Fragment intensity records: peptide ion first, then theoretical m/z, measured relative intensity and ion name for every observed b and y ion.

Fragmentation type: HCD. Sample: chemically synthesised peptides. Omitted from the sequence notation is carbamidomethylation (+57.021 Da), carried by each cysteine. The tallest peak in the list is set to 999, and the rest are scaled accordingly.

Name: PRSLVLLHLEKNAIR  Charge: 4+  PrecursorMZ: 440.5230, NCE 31
[171.100 30] [b(3)++],
[175.119 260] [y(1)],
[227.642 80] [b(4)++],
[237.145 20] [y(4)++],
[254.161 60] [b(2)],
[277.176 70] [b(5)++],
[288.203 220] [y(2)],
[301.193 50] [y(5)++],
[327.526 200] [y(8)+++],
[333.719 40] [b(6)++],
[341.193 110] [b(3)],
[359.240 519] [y(3)],
[365.221 80] [y(9)+++],
[365.714 30] [y(6)++],
[390.261 20] [b(7)++],
[402.915 40] [y(10)+++],
[422.256 210] [y(7)++],
[429.603 10] [b(11)+++],
[454.277 749] [b(4)],
[458.790 260] [b(8)++],
[467.617 50] [b(12)+++],
[473.283 390] [y(4)],
[490.785 999] [y(8)++],
[491.296 490] [b(13)+++],
[515.332 80] [b(9)++],
[547.327 390] [y(9)++],
[553.346 729] [b(5)],
[554.677 10] [y(14)+++],
[579.853 180] [b(10)++],
[601.378 150] [y(5)],
[603.870 400] [y(10)++],
[643.901 100] [b(11)++],
[653.404 80] [y(11)++],
[666.430 460] [b(6)],
[730.421 240] [y(6)],
[779.514 280] [b(7)],
[843.505 260] [y(7)],
[916.573 20] [b(8)],
[980.564 30] [y(8)]

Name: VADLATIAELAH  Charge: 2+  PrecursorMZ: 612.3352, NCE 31
[156.077 629] [y(1)],
[171.113 350] [b(2)],
[227.114 320] [y(2)],
[286.140 999] [b(3)],
[340.198 160] [y(3)],
[399.224 130] [b(4)],
[469.241 120] [y(4)],
[470.261 80] [b(5)],
[540.278 350] [y(5)],
[571.309 30] [b(6)],
[653.362 180] [y(6)],
[754.409 430] [y(7)],
[825.446 390] [y(8)],
[938.531 90] [y(9)],
[1053.557 170] [y(10)],
[1124.595 60] [y(11)]

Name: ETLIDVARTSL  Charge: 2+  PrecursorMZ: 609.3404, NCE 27
[132.102 20] [y(1)],
[219.134 30] [y(2)],
[231.098 100] [b(2)],
[320.182 20] [y(3)],
[344.182 170] [b(3)],
[437.753 30] [y(8)++],
[457.266 40] [b(4)],
[476.283 90] [y(4)],
[494.295 30] [y(9)++],
[547.320 270] [y(5)],
[572.293 30] [b(5)],
[646.388 220] [y(6)],
[761.415 999] [y(7)],
[874.499 380] [y(8)],
[898.499 30] [b(8)],
[987.583 160] [y(9)],
[999.547 20] [b(9)],
[1086.579 10] [b(10)]

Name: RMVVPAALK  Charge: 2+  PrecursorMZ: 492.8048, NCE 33
[147.113 460] [y(1)],
[260.197 230] [y(2)],
[292.173 140] [b(5)++],
[327.691 40] [b(6)++],
[331.234 60] [y(3)],
[363.210 30] [b(7)++],
[402.271 10] [y(4)],
[486.286 290] [b(4)],
[499.324 80] [y(5)],
[583.338 10] [b(5)],
[598.392 10] [y(6)],
[654.376 490] [b(6)],
[725.413 999] [b(7)],
[828.501 20] [y(8)],
[838.497 310] [b(8)]

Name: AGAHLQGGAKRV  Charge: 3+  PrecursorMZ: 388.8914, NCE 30
[129.066 260] [b(2)],
[237.163 40] [y(4)++],
[265.674 110] [y(5)++],
[274.187 90] [y(2)],
[294.185 130] [y(6)++],
[337.162 160] [b(4)],
[358.214 110] [y(7)++],
[402.282 160] [y(3)],
[414.756 420] [y(8)++],
[450.246 100] [b(5)],
[473.319 190] [y(4)],
[483.286 829] [y(9)++],
[518.804 260] [y(10)++],
[530.341 210] [y(5)],
[547.315 999] [y(11)++],
[587.362 839] [y(6)],
[692.347 40] [b(8)],
[715.421 599] [y(7)],
[828.505 490] [y(8)]

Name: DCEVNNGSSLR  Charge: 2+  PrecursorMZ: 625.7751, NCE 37
[175.119 679] [y(1)],
[276.065 729] [b(2)],
[288.203 80] [y(2)],
[375.235 130] [y(3)],
[405.107 380] [b(3)],
[462.267 50] [y(4)],
[519.289 260] [y(5)],
[633.331 340] [y(6)],
[747.374 999] [y(7)],
[846.443 629] [y(8)],
[975.485 440] [y(9)]

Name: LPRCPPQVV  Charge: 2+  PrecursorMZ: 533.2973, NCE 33
[118.086 80] [y(1)],
[211.144 20] [b(2)],
[217.155 260] [y(2)],
[264.142 40] [b(4)++],
[312.668 320] [b(5)++],
[361.194 140] [b(6)++],
[367.245 60] [b(3)],
[425.224 569] [b(7)++],
[442.266 30] [y(4)],
[474.758 120] [b(8)++],
[476.755 30] [y(8)++],
[527.276 240] [b(4)],
[539.319 60] [y(5)],
[624.329 70] [b(5)],
[721.381 20] [b(6)],
[849.440 999] [b(7)],
[855.451 60] [y(7)],
[948.508 90] [b(8)],
[952.503 80] [y(8)]

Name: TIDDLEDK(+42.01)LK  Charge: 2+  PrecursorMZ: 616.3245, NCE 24
[147.113 30] [y(1)],
[215.139 310] [b(2)],
[260.197 20] [y(2)],
[330.166 60] [b(3)],
[430.302 30] [y(3)],
[445.193 50] [b(4)],
[509.259 10] [y(8)++],
[545.329 60] [y(4)],
[558.277 20] [b(5)],
[565.801 20] [y(9)++],
[674.372 140] [y(5)],
[787.456 80] [y(6)],
[902.483 110] [y(7)],
[1017.510 999] [y(8)],
[1130.594 10] [y(9)]